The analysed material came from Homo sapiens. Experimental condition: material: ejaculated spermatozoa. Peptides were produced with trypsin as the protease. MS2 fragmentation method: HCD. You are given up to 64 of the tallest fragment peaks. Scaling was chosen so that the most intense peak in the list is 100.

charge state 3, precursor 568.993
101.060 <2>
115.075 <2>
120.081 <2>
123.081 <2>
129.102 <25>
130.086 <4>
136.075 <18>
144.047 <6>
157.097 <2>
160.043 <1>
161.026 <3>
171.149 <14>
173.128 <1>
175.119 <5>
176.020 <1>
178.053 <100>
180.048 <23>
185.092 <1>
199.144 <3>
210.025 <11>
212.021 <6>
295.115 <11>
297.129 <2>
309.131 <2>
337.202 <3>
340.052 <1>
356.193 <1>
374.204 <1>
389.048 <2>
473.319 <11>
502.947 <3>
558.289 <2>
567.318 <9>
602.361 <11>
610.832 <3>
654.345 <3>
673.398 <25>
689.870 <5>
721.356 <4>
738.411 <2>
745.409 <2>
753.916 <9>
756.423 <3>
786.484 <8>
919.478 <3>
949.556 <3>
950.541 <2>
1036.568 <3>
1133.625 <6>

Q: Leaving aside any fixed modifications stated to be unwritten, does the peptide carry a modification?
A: None to report.

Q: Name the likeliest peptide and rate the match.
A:
* VVKASSPSYLAEGKIR [0.99]

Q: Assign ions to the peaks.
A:
- y1, 175.119
- y4, 473.319
- y5, 602.361
- y6, 673.398
- y6++, 337.202
- y7, 786.484
- y8, 949.556
- y9, 1036.568
- y10, 1133.625
- y10++, 567.318
- y11++, 610.832
- y12++, 654.345
- y13++, 689.870
- y14++, 753.916
- y14+++, 502.947
- b2, 199.144
- b8, 756.423
- b9, 919.478
- y14-NH3++, 745.409
- b8-H2O, 738.411
- a2, 171.149
- KASS internal, 374.204
- Imm-Y, 136.075